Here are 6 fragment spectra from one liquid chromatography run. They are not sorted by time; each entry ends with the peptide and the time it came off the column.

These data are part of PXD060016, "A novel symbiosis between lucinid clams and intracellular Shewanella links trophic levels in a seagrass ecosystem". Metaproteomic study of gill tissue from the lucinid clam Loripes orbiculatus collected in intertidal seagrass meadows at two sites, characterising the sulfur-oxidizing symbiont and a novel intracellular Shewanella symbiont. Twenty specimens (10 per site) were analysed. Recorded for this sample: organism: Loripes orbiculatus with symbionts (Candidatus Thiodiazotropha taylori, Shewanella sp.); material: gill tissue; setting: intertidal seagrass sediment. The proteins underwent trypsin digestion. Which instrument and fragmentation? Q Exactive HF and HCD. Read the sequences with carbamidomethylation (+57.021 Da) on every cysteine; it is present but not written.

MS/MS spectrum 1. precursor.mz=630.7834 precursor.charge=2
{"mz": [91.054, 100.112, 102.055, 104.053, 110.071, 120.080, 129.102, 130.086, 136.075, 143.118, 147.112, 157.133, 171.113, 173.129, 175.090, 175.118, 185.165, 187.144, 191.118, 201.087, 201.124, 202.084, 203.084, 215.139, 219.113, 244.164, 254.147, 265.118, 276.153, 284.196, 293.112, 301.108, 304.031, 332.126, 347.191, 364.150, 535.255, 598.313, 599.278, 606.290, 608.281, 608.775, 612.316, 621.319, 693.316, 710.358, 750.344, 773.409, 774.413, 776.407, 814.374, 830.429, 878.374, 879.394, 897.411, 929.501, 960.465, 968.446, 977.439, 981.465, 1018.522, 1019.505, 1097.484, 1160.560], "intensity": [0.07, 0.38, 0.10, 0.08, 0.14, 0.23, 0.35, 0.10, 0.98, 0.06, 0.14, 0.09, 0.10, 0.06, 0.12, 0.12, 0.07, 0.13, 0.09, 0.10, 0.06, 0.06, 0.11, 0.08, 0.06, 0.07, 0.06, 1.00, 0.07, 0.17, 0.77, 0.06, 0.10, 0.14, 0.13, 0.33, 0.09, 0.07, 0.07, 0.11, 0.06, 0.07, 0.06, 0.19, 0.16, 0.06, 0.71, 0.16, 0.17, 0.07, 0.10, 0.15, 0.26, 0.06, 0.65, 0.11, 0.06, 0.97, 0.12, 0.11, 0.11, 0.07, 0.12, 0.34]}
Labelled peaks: y1 147.112, y2 276.153, y3 347.191, y5 535.255, y6 606.290, y7 693.316, y8 750.344, y9 897.411, y10 968.446, y11 1097.484, b2 293.112, b3 364.150, y1-H2O 129.102, y1-NH3 130.086, y9-H2O 879.394, a2 265.118, MA-CO internal 175.090, AF-CO internal 191.118, EA internal 201.087, MA internal 203.084, AF internal 219.113, MAE internal 332.126, imm E 102.055, imm M 104.053, imm F 120.080, imm Y 136.075
Match: YEAFGSAGMAEK
Chance of being right: 0.99
Next best: none found
tR = 58.3 min

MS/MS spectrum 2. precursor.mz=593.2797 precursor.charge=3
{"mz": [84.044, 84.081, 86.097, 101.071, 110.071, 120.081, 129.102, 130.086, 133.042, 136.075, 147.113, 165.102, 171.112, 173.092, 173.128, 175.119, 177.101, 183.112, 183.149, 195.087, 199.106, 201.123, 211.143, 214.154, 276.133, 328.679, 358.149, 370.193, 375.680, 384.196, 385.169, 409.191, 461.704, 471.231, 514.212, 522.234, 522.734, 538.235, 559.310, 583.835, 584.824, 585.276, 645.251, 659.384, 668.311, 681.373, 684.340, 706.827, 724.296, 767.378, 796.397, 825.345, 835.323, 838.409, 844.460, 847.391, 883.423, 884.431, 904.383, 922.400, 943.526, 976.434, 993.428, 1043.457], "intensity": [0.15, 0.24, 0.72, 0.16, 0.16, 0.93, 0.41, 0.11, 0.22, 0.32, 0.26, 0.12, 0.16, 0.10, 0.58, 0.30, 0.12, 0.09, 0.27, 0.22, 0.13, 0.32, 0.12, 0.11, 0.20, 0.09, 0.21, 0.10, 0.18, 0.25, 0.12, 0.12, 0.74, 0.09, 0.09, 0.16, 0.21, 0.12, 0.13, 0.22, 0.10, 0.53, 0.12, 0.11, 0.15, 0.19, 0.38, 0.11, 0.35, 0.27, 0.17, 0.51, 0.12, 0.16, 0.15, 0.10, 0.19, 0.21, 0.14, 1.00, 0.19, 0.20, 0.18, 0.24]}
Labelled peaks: y1 147.113, y3 409.191, y4 538.235, y6 724.296, y7 825.345, y8 922.400, y8 2+ 461.704, y9 993.428, b2 195.087, b3 358.149, b4 471.231, b5 585.276, b6 684.340, y1-H2O 129.102, y1-NH3 130.086, y8-H2O 904.383, b7-H2O 767.378, b7-H2O 2+ 384.196, b8-H2O 838.409, PT-CO internal 171.112, TA internal 173.092, VT-CO internal 173.128, VT-H2O internal 183.112, PT internal 199.106, VT internal 201.123, PTAD internal 385.169, PTADE internal 514.212, PTADEM internal 645.251, imm E-H2O 84.044, imm K-NH3 84.081, imm L/I 86.097, imm H 110.071, imm Y 136.075
Match: GHYLNVTAPTADEMMK
Chance of being right: 0.99
Next best: none found
tR = 71.5 min

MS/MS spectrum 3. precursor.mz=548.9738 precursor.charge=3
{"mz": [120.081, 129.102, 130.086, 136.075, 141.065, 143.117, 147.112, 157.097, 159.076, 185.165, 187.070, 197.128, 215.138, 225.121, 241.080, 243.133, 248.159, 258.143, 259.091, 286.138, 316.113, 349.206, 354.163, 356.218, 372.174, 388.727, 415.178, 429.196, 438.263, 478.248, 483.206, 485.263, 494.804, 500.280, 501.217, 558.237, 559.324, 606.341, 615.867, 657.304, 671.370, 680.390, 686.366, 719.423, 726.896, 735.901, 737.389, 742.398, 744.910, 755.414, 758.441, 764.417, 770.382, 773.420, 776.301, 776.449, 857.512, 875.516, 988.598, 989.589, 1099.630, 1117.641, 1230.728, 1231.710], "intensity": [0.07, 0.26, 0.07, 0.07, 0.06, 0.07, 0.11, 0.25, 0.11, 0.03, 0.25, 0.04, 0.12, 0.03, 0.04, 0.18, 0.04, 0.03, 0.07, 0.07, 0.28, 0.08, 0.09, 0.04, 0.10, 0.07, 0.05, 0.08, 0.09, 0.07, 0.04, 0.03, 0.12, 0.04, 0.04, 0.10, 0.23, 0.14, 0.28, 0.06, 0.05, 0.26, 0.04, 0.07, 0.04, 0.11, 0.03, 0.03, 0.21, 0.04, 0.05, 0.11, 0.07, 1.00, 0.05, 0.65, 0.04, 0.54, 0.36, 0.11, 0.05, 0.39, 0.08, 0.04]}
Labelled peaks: y1 147.112, y2 248.159, y3 349.206, y4 478.248, y5 606.341, y6 719.423, y7 776.449, y7 2+ 388.727, y8 875.516, y8 2+ 438.263, y9 988.598, y9 2+ 494.804, y10 1117.641, y10 2+ 559.324, y11 1230.728, y11 2+ 615.867, y12 2+ 680.390, y13 2+ 744.910, y14 2+ 773.420, b2 157.097, b3 286.138, b4 415.178, b6 657.304, b7 770.382, y1-NH3 130.086, y7-H2O 758.441, y8-H2O 857.512, y10-H2O 1099.630, y13-H2O 2+ 735.901, y14-H2O 2+ 764.417, a2 129.102, a3 258.143, a7 742.398, GE-CO internal 159.076, GE internal 187.070, EI-CO internal 215.138, EI-H2O internal 225.121, EE-H2O internal 241.080, EI internal 243.133, EE internal 259.091, GEE internal 316.113, EEI-H2O internal 354.163, IEI internal 356.218, EEI internal 372.174, GEEI internal 429.196, EEIE internal 501.217
Match: VGEEIEIVGIKETTK
Chance of being right: 0.99
Next best: none found
tR = 71.6 min

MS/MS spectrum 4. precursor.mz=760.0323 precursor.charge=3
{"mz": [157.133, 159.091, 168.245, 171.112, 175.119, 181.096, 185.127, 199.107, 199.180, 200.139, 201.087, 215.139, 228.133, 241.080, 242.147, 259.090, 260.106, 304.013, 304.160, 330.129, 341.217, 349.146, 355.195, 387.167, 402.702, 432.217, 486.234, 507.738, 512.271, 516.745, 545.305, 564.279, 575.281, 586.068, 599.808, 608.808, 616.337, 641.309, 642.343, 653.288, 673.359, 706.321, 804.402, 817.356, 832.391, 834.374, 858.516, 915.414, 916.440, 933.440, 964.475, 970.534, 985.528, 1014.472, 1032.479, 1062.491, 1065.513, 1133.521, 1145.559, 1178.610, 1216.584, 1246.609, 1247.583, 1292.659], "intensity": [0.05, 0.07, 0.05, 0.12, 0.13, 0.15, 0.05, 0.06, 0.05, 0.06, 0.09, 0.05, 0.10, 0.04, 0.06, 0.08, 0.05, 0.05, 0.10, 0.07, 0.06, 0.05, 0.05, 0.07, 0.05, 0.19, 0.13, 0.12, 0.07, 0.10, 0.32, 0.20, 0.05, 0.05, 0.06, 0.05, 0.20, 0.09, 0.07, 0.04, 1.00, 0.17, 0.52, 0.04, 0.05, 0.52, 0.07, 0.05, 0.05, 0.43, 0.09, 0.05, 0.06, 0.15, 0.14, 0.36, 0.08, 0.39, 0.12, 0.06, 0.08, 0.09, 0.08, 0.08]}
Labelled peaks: y1 175.119, y2 304.160, y3 432.217, y4 545.305, y5 616.337, y6 673.359, y7 804.402, y7 2+ 402.702, y8 933.440, y9 1062.491, y10 1133.521, y11 1246.609, b4 387.167, b5 486.234, b7 706.321, b8 834.374, b10 1032.479, b11 1145.559, b12 1216.584, y20-NH3 2+ 1065.513, b8-NH3 817.356, b10-H2O 1014.472, LA-CO internal 157.133, AV internal 171.112, PT-H2O internal 181.096, LA internal 185.127, PT internal 199.107, AE internal 201.087, TL internal 215.139, AVG internal 228.133, EE-H2O internal 241.080, LQ internal 242.147, EE internal 259.090, MGA internal 260.106, AEE internal 330.129, GYQ internal 349.146, PSAV internal 355.195, PTLAE internal 512.271, PSAVGY internal 575.281, PTLAEE internal 641.309
Match: MPSAVGYQPTLAEEMGALQER
Chance of being right: 0.98
Next best: none found
tR = 98.3 min

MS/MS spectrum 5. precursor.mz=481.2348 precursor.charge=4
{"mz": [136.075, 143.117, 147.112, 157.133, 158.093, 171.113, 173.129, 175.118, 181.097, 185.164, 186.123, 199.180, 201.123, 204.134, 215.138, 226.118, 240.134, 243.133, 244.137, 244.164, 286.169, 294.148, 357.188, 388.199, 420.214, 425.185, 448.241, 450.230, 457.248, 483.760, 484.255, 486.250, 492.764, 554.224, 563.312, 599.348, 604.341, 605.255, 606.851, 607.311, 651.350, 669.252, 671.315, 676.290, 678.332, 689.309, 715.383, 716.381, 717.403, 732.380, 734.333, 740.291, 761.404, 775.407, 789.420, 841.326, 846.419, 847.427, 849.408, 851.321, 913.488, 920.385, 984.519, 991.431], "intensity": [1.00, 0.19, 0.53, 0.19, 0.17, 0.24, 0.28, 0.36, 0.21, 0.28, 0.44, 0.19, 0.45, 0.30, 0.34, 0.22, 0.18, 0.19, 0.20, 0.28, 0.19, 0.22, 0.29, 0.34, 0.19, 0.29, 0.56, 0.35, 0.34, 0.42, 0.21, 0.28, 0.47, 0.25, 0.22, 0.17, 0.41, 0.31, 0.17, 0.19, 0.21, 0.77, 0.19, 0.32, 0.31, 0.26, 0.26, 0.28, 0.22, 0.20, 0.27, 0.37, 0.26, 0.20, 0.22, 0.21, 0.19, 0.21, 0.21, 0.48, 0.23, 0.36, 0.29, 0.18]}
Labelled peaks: y1 147.112, y2 294.148, y3 425.185, y4 554.224, y5 669.252, y6 740.291, b2 186.123, b4 486.250, b6 2+ 357.188, b8 913.488, b8 2+ 457.248, b9 984.519, b9 2+ 492.764, y5-CH4SO 605.255, y6-CH4SO 676.290, y8-H2O 920.385, y9-H2O 991.431, b8-H2O 2+ 448.241, b9-H2O 2+ 483.760, b9-NH3 2+ 484.255, imm Y 136.075
Match: KGHYLNVTAPTADEMM[+15.9949]K
Chance of being right: 0.90
Next best: KGHYLNVTAPTADEM[+15.9949]MK 0.10
Same sequence; the site is what is uncertain.
tR = 64.8 min

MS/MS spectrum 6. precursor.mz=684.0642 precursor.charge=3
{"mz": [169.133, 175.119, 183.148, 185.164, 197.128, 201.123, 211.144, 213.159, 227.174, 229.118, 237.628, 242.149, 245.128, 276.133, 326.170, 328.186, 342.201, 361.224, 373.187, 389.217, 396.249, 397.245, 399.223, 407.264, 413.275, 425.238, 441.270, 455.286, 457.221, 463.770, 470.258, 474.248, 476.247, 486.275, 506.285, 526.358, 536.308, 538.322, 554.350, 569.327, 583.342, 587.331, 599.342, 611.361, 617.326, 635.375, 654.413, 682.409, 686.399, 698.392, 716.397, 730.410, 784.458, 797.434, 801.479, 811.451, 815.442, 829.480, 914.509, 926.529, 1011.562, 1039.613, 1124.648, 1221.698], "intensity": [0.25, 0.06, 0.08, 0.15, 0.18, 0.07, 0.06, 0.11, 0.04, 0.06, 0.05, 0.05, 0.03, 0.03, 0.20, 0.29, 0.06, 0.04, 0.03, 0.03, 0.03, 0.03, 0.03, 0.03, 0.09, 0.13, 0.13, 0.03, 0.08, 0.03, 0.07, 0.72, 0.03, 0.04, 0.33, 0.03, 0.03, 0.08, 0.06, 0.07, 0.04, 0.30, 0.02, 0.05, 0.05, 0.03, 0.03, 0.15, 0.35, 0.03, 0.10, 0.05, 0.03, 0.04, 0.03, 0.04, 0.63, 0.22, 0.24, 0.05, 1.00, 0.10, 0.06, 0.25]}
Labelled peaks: y1 175.119, y4 474.248, y4 2+ 237.628, y5 587.331, y6 686.399, y7 815.442, y8 914.509, y9 1011.562, y9 2+ 506.285, y10 1124.648, y11 1221.698, b2 213.159, b3 328.186, b4 441.270, b5 554.350, b7 682.409, b8 829.480, b9 926.529, b10 1039.613, y4-NH3 457.221, y7-H2O 797.434, y7-H2O 2+ 399.223, a2 185.164, a4 413.275, a5 526.358, a7 654.413, a8 801.479, PV-CO internal 169.133, PL-CO internal 183.148, PV internal 197.128, DI-CO internal 201.123, PL internal 211.144, IL internal 227.174, DI internal 229.118, LGA internal 242.149, FP internal 245.128, GAF internal 276.133, PVE internal 326.170, DIL internal 342.201, GAFP internal 373.187, LGAF internal 389.217, PLPV internal 407.264, PVEV internal 425.238, PLPVE internal 536.308, PVEVI internal 538.322, PLPVEV internal 635.375
Match: LVDILGAFPLPVEVIPMAR
Chance of being right: 0.99
Next best: none found
tR = 129.9 min